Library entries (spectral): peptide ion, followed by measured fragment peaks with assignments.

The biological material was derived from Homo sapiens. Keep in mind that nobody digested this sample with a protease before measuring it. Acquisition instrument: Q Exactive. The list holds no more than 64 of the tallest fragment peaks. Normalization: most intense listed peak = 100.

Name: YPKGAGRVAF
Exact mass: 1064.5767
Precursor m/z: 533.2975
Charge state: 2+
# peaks
129.1022 = 7%
136.0756 = 5% (immonium Y)
226.1551 = 7% (PK internal)
233.1287 = 5% (a2)
261.1232 = 3% (b2)
389.2168 = 2% (b3)
450.7567 = 1% (b9++)
467.2517 = 1%
523.7924 = 2%
549.3115 = 2% (y5)
620.3497 = 4% (y6)
677.3723 = 48% (y7)
737.4399 = 2%
762.4270 = 2%
786.4291 = 3%
788.4366 = 4% (y8-NH3)
805.4678 = 49% (y8)
832.4426 = 2%
833.4740 = 1%
850.4543 = 2%
863.4723 = 2%
867.4816 = 2%
884.5067 = 1%
902.5208 = 45% (y9)
918.5037 = 2%
951.5007 = 18%
960.5211 = 2%
1020.5551 = 4%
1034.5742 = 4%
1047.5675 = 9%
1064.5824 = 100%
Estimated probability: 0.99

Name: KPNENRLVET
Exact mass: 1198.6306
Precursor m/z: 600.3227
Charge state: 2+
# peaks
129.1022 = 3%
226.1549 = 2% (b2)
231.0972 = 2% (y2-H2O)
476.2732 = 2% (b8++)
476.7523 = 2%
724.3729 = 1% (PNENRL internal)
731.4033 = 3% (y6)
823.4392 = 3%
826.4120 = 1%
852.4644 = 1% (b7)
860.4485 = 3% (y7)
882.4160 = 2%
923.5536 = 2%
934.5135 = 1% (b8-NH3)
952.4899 = 3%
957.4648 = 1% (y8-NH3)
969.4501 = 2%
974.4908 = 11% (y8)
989.4810 = 1%
1054.5181 = 1% (y9-NH3)
1063.5537 = 3% (b9-NH3)
1068.5310 = 3%
1071.5436 = 42% (y9)
1080.5725 = 9% (b9)
1086.5388 = 9%
1098.5889 = 5%
1101.6113 = 1%
1137.6404 = 2%
1164.6033 = 3%
1181.6115 = 16%
1199.6398 = 100% (parent)
Estimated probability: 0.99

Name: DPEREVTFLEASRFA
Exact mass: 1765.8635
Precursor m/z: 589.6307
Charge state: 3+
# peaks
120.0774 = 34%
129.1023 = 10%
132.1018 = 4%
166.0535 = 2%
183.1493 = 3%
215.1389 = 2% (LE-CO internal)
217.1340 = 3%
221.1285 = 3% (TF-CO internal)
233.1650 = 5% (FL-CO internal)
237.1238 = 2% (y2)
243.1349 = 4% (LE internal)
245.1285 = 5%
249.1231 = 2% (TF internal)
253.0852 = 3%
260.1977 = 4%
261.1593 = 2% (FL internal)
363.6750 = 2% (b6++)
393.2236 = 3% (y3)
426.2092 = 3%
444.2186 = 3% (EASR internal)
480.2564 = 22% (y4)
490.0727 = 2%
512.2477 = 3% (PERE internal)
515.2932 = 3%
533.2828 = 2% (y5-H2O)
544.2695 = 2% (b9++)
551.2933 = 58% (y5)
611.3163 = 4% (PEREV internal)
627.2689 = 5% (b5)
662.3254 = 13% (y6-H2O)
680.3357 = 100% (y6)
694.3539 = 8%
698.3439 = 8% (a6)
708.8698 = 2%
712.3683 = 9%
726.3397 = 12% (b6)
758.3900 = 2%
766.3761 = 2%
783.3691 = 2%
793.4204 = 38% (y7)
797.4116 = 2%
806.4490 = 3%
809.3762 = 32% (b7-H2O)
819.4440 = 6%
820.4484 = 12%
827.3908 = 39% (b7)
831.4356 = 5%
859.4265 = 13%
928.4559 = 5%
929.4344 = 2%
930.4330 = 5%
933.5404 = 10%
940.4883 = 13% (y8)
946.4595 = 11% (a8)
956.4436 = 11% (b8-H2O)
957.4354 = 3% (b8-NH3)
972.5129 = 3%
974.4542 = 73% (b8)
1030.5852 = 28%
1041.5479 = 2% (y9)
1042.5271 = 3%
1059.5437 = 4% (a9)
1087.5470 = 10% (b9)
1178.6555 = 11%
Estimated probability: 0.99